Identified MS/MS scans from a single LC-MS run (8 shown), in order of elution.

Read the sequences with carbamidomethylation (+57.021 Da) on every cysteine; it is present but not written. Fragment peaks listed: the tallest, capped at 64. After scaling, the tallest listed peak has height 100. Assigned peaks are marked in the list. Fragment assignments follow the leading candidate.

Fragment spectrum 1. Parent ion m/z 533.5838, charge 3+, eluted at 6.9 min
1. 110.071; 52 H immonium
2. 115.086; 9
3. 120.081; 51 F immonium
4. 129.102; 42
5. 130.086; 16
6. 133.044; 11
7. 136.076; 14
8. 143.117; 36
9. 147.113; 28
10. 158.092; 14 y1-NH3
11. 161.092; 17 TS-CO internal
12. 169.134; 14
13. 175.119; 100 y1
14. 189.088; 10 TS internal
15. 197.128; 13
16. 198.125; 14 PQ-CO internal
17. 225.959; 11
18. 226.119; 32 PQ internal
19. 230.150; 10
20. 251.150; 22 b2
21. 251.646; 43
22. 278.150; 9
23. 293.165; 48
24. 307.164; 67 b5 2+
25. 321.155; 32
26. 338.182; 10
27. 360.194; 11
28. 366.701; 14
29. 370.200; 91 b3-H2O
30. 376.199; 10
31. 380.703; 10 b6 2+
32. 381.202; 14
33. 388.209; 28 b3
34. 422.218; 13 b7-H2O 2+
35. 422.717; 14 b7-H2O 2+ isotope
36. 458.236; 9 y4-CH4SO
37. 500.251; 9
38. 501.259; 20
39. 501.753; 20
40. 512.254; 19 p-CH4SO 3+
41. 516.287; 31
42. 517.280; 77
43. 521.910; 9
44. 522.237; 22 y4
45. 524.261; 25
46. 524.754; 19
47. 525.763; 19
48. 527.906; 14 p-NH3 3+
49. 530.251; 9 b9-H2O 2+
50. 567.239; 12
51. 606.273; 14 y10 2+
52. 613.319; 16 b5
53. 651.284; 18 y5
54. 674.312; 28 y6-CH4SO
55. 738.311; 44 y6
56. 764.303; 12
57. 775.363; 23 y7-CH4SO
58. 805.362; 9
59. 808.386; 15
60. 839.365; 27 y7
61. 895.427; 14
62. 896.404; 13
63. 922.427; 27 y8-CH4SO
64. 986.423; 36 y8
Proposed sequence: HIHPQFTSEEM[+15.9949]AR - near certain, 99%
Explained intensity: 55%; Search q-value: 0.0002; Measured neutral mass: 1597.730 Da

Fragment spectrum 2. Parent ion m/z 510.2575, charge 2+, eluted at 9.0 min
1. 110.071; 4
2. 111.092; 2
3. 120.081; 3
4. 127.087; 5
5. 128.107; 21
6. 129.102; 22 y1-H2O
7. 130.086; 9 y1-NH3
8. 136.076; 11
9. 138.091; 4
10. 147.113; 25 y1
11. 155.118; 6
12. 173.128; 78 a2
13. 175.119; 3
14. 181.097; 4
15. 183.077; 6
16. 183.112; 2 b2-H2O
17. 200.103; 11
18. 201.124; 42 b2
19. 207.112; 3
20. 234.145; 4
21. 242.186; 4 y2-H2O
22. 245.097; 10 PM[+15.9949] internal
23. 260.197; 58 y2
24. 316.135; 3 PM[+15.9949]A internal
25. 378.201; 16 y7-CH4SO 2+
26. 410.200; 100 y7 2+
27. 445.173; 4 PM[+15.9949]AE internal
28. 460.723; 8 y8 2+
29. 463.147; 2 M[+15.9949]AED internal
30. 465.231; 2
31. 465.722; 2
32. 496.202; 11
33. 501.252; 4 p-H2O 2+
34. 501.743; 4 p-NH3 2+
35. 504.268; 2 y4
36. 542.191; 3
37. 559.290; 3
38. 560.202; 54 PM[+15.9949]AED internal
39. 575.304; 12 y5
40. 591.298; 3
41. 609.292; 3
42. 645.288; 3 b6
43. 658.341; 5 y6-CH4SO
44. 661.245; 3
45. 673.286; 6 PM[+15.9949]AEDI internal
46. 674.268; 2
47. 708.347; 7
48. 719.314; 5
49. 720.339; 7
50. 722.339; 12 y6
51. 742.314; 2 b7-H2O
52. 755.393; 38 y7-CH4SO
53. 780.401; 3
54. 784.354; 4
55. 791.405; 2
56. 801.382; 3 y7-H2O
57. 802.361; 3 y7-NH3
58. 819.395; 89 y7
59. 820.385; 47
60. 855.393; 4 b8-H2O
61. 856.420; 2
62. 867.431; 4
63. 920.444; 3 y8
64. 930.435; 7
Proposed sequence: VTPM[+15.9949]AEDIK - near certain, 99%
Explained intensity: 75%; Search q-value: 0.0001; Measured neutral mass: 1018.500 Da

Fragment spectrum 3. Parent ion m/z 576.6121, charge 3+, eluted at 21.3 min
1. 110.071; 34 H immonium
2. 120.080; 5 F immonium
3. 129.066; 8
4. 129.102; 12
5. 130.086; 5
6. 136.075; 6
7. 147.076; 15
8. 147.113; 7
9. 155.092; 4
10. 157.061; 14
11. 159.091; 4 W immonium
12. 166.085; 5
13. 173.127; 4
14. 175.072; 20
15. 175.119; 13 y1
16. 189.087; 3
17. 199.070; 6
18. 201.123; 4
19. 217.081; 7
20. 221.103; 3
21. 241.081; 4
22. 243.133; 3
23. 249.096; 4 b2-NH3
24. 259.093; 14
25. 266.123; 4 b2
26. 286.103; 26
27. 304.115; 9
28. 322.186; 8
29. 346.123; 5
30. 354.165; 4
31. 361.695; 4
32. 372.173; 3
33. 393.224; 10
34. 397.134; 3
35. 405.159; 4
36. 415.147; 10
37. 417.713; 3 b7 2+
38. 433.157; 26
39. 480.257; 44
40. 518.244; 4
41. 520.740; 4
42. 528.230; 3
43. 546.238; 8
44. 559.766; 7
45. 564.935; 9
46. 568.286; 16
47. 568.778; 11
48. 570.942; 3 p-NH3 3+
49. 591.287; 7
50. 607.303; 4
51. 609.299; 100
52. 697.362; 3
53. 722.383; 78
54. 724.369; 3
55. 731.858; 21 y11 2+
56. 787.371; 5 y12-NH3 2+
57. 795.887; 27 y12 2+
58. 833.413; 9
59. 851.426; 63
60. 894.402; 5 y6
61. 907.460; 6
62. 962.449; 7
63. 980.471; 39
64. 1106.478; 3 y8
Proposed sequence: HQSLRPDQEEFWR - very likely, 90%
Explained intensity: 16%; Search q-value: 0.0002; Measured neutral mass: 1726.814 Da

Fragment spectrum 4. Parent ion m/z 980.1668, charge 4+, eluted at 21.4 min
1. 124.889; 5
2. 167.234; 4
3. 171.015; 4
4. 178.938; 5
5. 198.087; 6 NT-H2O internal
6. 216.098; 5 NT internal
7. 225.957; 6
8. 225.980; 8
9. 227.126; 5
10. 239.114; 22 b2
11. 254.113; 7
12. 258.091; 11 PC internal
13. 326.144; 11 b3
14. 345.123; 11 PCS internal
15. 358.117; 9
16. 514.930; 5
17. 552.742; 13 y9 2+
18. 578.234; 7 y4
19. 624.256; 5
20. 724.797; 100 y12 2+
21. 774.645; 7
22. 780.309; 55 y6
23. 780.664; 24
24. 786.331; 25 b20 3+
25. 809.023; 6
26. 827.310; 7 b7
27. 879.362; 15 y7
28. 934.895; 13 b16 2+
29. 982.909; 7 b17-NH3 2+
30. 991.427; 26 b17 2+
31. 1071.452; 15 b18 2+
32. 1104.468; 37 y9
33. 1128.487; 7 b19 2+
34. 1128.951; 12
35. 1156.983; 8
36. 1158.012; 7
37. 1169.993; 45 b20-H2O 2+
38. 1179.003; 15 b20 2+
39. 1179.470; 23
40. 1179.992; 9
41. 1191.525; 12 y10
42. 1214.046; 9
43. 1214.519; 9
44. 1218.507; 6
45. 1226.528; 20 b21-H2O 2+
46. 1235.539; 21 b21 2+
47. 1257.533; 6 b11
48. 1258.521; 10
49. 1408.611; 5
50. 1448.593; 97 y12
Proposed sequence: THSPECDSNTKPEQEQICNTIPCSPQVSDENCR - very likely, 90%
Explained intensity: 75%; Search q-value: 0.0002; Measured neutral mass: 3916.638 Da

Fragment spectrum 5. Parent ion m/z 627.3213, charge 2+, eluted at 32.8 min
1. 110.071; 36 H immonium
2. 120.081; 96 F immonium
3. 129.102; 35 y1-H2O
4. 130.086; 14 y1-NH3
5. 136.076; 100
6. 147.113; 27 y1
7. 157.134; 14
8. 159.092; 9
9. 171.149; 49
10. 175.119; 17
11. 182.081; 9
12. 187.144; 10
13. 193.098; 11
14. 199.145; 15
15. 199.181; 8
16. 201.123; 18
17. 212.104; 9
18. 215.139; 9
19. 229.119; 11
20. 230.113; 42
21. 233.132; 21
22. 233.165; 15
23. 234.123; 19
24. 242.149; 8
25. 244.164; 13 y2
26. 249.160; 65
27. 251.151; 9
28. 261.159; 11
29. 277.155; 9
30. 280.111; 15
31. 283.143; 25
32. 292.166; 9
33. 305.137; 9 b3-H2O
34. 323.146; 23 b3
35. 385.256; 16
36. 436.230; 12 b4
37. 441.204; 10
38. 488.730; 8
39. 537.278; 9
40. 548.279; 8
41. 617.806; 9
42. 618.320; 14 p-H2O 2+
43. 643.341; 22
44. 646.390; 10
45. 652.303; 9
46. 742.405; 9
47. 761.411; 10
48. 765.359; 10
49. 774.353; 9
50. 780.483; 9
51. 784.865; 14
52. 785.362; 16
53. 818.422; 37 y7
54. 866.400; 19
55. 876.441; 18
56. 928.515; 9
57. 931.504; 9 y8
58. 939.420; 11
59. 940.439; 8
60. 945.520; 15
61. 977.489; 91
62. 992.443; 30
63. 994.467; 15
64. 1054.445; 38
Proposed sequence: GQHLPGFCLPK - very likely, 90%
Explained intensity: 25%; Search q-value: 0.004; Measured neutral mass: 1252.628 Da

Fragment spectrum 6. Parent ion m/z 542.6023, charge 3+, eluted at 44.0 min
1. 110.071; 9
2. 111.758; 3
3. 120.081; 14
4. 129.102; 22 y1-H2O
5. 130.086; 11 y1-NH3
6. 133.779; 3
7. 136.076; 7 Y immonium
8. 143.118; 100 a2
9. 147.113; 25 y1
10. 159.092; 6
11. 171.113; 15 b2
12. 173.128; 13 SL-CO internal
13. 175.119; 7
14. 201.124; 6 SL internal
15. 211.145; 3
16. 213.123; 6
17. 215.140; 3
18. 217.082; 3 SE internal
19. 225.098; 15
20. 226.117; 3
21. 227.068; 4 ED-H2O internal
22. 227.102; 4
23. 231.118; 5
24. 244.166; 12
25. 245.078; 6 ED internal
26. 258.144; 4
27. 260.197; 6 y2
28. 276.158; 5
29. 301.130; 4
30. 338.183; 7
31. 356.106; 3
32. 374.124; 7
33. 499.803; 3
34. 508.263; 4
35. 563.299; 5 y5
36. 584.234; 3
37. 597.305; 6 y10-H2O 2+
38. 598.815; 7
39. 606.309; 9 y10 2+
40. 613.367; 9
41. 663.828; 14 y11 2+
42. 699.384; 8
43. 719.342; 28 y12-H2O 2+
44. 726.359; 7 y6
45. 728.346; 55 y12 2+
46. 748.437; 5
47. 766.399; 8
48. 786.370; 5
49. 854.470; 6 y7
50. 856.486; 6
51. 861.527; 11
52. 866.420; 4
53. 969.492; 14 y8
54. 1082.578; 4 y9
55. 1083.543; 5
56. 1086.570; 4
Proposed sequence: GIEDELDKYSESLK - near certain, 99%
Explained intensity: 64%; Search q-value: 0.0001; Measured neutral mass: 1624.785 Da

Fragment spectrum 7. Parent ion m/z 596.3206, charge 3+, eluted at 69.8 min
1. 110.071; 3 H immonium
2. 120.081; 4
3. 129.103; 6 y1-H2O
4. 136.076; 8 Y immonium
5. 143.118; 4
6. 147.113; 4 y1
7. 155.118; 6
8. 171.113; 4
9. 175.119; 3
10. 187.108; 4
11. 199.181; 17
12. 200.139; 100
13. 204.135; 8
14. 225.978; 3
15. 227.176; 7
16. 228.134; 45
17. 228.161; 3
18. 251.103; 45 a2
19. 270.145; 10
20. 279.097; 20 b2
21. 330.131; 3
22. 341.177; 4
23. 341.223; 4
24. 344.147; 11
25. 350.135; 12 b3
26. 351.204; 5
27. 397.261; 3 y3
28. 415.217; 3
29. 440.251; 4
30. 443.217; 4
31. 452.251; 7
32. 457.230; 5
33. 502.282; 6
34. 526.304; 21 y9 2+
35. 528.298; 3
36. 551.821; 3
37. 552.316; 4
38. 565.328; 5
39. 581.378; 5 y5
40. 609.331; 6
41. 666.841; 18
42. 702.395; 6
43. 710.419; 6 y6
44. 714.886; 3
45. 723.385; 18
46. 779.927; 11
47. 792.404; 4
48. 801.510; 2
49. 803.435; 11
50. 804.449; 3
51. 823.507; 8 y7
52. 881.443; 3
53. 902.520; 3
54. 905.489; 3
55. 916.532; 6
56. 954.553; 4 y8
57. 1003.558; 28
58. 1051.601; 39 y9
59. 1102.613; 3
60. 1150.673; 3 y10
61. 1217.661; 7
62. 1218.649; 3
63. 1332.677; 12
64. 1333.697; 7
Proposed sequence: DYAVSTVPMLEALHLK - near certain, 99%
Explained intensity: 30%; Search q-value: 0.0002; Measured neutral mass: 1785.940 Da

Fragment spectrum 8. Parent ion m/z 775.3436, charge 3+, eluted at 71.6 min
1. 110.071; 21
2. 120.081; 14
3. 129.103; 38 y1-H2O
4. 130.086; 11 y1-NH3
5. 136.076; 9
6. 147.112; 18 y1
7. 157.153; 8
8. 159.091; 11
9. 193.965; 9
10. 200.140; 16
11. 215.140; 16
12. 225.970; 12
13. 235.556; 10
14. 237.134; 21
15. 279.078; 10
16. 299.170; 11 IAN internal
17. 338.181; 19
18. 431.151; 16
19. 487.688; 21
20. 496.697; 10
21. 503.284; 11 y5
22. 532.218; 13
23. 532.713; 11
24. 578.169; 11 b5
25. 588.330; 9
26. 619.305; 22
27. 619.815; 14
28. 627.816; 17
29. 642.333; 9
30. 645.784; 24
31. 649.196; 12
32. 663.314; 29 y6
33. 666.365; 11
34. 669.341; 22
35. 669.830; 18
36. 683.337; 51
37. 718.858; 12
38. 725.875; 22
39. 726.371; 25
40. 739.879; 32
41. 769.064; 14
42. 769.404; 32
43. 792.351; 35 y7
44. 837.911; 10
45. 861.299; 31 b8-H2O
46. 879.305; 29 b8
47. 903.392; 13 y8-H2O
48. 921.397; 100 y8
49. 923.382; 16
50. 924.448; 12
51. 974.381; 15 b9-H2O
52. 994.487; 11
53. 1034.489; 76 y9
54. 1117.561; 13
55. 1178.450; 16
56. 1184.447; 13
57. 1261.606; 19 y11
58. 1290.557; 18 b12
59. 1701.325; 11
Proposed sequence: M[+15.9949]ADDEAETIANLIEECGGLEK - very likely, 90%
Explained intensity: 40%; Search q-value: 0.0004; Measured neutral mass: 2323.009 Da

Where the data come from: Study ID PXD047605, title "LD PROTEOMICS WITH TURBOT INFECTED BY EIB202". Sample from Scophthalmus maximus. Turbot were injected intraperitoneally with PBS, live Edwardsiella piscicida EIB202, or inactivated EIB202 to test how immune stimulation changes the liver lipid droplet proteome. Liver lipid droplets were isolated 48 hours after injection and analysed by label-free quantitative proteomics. Experimental condition: material: liver lipid droplets; time: 48 hours post-injection; treatment: PBS injection (control). Enzyme: trypsin. Setup: Q Exactive HF, HCD.